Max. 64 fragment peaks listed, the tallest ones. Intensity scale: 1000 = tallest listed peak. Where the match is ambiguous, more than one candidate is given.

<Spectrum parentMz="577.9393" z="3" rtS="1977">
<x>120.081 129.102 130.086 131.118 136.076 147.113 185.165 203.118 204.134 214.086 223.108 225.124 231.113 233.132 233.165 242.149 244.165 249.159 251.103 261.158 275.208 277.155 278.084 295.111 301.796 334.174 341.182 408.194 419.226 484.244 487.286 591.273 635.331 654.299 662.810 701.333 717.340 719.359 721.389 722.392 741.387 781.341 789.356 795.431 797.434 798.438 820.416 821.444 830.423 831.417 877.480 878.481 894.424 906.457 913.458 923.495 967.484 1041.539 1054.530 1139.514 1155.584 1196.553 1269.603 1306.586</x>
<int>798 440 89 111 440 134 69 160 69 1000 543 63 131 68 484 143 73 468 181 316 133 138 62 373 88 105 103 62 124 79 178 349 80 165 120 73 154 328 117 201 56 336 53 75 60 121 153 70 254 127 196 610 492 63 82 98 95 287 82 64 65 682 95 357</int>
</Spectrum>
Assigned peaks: {"147.113": "y1+", "204.134": "y2+", "261.158": "y3+", "419.226": "y5+", "591.273": "y7+", "820.416": "y9+", "967.484": "y10+", "484.244": "y10++", "1196.553": "y13+", "662.810": "y14++", "295.111": "b2+", "408.194": "b3+", "129.102": "y1-H2O+", "130.086": "y1-NH3+", "654.299": "y14-NH3++", "231.113": "b2-CH4SO+", "120.081": "immonium F"}
Best hit: FM(ox)IQGGDFTKGDGTGGK
Certainty: almost certain, 99%
Elemental formula: C74H114N20O26S | Calculated monoisotopic mass: 1730.7934 Da | Intensity explained: 31% | Taxon: Sordaria macrospora | Termini: one end was not made by the enzyme

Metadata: In terms of species, the sample is from Sordaria macrospora. Sample details: strain: R19027 (wild type); genotype: wild type; genome: PRJNA391581; material: mycelium; time: 7 days; medium: BMM liquid medium; method: trypsin digestion, pH 8. Peptides were generated by digestion with trypsin.